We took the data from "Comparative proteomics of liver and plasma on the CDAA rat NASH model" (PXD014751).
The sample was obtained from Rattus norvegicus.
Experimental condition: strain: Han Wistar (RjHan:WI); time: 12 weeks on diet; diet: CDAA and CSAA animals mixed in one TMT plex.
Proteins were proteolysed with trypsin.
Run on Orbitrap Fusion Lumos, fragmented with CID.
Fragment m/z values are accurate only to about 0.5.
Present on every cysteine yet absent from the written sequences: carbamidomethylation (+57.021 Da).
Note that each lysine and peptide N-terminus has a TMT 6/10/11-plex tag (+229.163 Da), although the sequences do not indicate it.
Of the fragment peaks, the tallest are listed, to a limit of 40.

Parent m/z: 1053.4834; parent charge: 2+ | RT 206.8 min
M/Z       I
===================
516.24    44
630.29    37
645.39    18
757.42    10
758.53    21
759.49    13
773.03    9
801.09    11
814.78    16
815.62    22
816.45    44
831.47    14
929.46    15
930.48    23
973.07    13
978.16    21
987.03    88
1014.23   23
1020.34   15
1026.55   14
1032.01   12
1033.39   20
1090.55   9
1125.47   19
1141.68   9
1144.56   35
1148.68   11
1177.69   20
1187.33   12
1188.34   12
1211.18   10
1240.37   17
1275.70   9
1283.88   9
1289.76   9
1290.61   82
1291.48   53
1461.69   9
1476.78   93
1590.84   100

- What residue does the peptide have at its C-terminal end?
  Aspartate, i.e. D.

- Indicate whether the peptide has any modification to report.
  Nope.

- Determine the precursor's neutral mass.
  Result 2104.952 Da; calc: (m/z − 1.00728) × 2.

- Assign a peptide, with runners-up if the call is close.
  1. CVGVGESDGSIWNPDGID: confident

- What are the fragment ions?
  516.24 y5+, 630.29 y6+, 645.39 b4+, 816.45 y7+, 831.47 b6+, 929.46 y8+, 1033.39 b8+, 1090.55 b9+, 1177.69 b10+, 1275.70 y12+, 1290.61 b11+, 1291.48 b11+ isotope, 1461.69 y14+, 1476.78 b12+, 1590.84 b13+

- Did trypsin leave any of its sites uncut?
  Missed cleavages: none.